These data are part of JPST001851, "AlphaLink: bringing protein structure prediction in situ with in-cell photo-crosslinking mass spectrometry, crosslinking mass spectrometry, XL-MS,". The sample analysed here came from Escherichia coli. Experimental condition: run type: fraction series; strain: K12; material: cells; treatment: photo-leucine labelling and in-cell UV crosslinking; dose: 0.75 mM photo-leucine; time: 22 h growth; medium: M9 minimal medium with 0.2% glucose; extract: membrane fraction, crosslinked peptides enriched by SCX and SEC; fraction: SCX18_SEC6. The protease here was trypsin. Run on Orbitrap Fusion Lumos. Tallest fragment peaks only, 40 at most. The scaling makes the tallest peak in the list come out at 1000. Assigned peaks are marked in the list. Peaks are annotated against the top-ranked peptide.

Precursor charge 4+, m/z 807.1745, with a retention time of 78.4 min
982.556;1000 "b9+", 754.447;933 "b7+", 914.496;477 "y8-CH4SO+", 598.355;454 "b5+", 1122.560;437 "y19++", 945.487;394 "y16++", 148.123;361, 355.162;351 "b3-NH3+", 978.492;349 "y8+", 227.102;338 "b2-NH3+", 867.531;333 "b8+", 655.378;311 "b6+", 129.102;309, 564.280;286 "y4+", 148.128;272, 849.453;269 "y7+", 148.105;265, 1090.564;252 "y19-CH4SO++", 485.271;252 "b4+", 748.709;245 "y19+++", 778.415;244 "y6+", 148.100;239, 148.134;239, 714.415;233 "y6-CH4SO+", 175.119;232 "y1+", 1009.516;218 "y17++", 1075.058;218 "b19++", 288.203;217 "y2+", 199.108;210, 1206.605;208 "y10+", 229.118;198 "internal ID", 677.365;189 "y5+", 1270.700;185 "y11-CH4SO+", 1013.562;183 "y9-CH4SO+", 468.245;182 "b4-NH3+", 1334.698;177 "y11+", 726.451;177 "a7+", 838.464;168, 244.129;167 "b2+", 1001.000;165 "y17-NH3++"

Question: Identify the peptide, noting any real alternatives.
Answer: {"KDQLLGVIDPEQAENQIKEVEATLM(ox)ELR": "99%"}